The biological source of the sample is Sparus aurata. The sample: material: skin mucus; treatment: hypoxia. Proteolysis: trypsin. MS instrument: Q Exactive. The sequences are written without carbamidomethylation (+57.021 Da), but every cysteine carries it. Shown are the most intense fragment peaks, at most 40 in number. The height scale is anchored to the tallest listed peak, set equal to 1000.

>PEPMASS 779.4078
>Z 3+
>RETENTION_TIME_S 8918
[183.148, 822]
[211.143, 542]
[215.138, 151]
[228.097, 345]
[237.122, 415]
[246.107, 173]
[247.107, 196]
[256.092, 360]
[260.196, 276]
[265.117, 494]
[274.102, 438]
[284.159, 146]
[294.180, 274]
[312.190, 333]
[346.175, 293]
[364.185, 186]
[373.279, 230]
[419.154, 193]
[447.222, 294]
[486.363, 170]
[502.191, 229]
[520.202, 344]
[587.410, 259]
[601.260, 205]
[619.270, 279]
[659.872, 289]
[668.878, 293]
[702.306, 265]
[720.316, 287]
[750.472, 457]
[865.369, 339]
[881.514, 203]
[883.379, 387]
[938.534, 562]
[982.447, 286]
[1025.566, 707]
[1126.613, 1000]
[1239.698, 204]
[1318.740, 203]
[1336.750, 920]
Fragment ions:
183.148  int(PL-CO)
211.143  int(PL)
215.138  int(LT)
237.122  int(TY-CO)
246.107  a3
247.107  int(TY-H2O)
256.092  b3-H2O
260.196  y2
265.117  int(TY)
274.102  b3
294.180  int(PLT-H2O)
312.190  int(PLT)
346.175  int(YTV-H2O)
364.185  int(YTV)
373.279  y3
419.154  b4-H2O
486.363  y4
520.202  b5-H2O
587.410  y5
619.270  b6-H2O
659.872  y12-H2O^2
668.878  y12^2
720.316  b7-H2O
750.472  y6
881.514  y7
883.379  b8-H2O
938.534  y8
982.447  b9-H2O
1025.566  y9
1126.613  y10
1239.698  y11
1318.740  y12-H2O
1336.750  y12
Suggested sequence: DGTYTVTYVPLTSGMYTLLLK (almost certain, 99%)
Modified residues: none
Formula: C108H170N22O33S
Calculated monoisotopic mass: 2335.2021 Da
Precursor mass error: -0.2 ppm
Cleavages seen: 12 of 20
From protein: Filamin B (FLNB, A0A671XMJ7)
Position in protein: 1195-1215